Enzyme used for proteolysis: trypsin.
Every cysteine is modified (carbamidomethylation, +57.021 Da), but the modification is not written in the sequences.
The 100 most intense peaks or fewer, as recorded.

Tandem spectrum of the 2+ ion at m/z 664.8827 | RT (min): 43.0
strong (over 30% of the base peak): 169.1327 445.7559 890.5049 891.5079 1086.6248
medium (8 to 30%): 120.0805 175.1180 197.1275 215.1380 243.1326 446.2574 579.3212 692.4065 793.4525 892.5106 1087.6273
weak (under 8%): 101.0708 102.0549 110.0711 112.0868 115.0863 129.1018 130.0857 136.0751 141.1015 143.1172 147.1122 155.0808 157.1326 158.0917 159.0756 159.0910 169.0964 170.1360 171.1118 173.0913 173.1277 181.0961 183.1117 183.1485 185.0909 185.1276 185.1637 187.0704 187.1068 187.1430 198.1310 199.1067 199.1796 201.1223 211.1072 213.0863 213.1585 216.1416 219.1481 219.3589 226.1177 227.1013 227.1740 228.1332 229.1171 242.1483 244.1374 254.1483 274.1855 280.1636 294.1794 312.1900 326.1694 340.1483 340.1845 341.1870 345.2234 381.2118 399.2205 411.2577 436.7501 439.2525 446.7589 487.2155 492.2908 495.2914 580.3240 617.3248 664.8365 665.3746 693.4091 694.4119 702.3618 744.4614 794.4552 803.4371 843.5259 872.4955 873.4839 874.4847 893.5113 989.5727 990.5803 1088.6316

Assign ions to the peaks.
y1 (175.1180), y2 (274.1855), y3 (345.2234), y4 (492.2908), y5 (579.3212), y6 (692.4065), y7 (793.4525), y8 (890.5049), y8(2+) (445.7559), y9 (989.5727), y9(2+) (495.2914), y10 (1086.6248), b2 (243.1326), b3 (340.1845), b4 (439.2525), y1-NH3 (158.0917), y8-H2O (872.4955), y8-NH3 (873.4839), y8-H2O(2+) (436.7501), a2 (215.1380), a3 (312.1900), a4 (411.2577), internal-AV-CO (143.1172), internal-PV-CO (169.1327), internal-AV (171.1118), internal-LS-CO (173.1277), internal-PT-H2O (181.0961), internal-LS-H2O (183.1117), internal-PV (197.1275), internal-PT (199.1067), internal-LS (201.1223), internal-EP (227.1013), internal-PVP (294.1794), internal-EPV (326.1694), internal-PTLS (399.2205), internal-PTLSFA (617.3248), imm(E) (102.0549), imm(R-NH3) (112.0868), imm(F) (120.0805), internal-PV-CO M+1 (170.1360), internal-PV M+1 (198.1310), a2 M+1 (216.1416), b2 M+1 (244.1374), b3 M+1 (341.1870), y8(2+) M+1 (446.2574), y8(2+) M+2 (446.7589), y5 M+1 (580.3240), y6 M+1 (693.4091), y6 M+2 (694.4119), y7 M+1 (794.4552), y8-NH3 M+1 (874.4847), y8 M+1 (891.5079), y8 M+2 (892.5106), y8 M+3 (893.5113), y9 M+1 (990.5803), y10 M+1 (1087.6273), y10 M+2 (1088.6316)

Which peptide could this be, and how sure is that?
IEPVPTLSFAVR [confident]